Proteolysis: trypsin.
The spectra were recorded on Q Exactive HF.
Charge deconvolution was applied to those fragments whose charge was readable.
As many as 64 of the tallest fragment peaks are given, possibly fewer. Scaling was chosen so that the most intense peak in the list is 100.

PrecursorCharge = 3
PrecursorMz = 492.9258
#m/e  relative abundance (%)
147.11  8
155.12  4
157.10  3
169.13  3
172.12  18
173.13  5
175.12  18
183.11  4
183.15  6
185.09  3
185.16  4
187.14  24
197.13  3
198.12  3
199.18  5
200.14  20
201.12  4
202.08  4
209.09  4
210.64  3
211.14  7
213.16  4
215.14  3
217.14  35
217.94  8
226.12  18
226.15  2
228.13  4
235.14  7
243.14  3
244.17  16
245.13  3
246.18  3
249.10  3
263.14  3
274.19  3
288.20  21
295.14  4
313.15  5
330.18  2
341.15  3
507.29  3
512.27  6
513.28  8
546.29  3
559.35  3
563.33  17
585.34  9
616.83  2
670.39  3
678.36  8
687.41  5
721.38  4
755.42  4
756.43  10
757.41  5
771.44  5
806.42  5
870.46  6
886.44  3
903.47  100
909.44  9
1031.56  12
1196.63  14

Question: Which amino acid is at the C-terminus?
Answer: It is arginine (R).

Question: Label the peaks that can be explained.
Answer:
y7: 903.47
a2: 217.14
y2: 288.20
y1: 175.12
internal PQ: 226.12
y4: 563.33
y8: 1031.56
y5: 678.36
y6: 806.42
internal LS-CO: 173.13
internal LS-H2O: 183.11
internal LS: 201.12
internal SN: 202.08
internal PQD: 341.15
b2: 245.13
internal NK: 243.14
y7-NH3: 886.44
internal PQ-CO: 198.12
internal KP: 226.15
y10++: 616.83
internal SNK: 330.18

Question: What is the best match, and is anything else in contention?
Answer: {"MLSNKPQDFQIR": 0.99}

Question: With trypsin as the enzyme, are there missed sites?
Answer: No.

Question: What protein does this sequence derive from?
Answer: Myoferlin (MYOF, Q9NZM1), residues 191 to 202.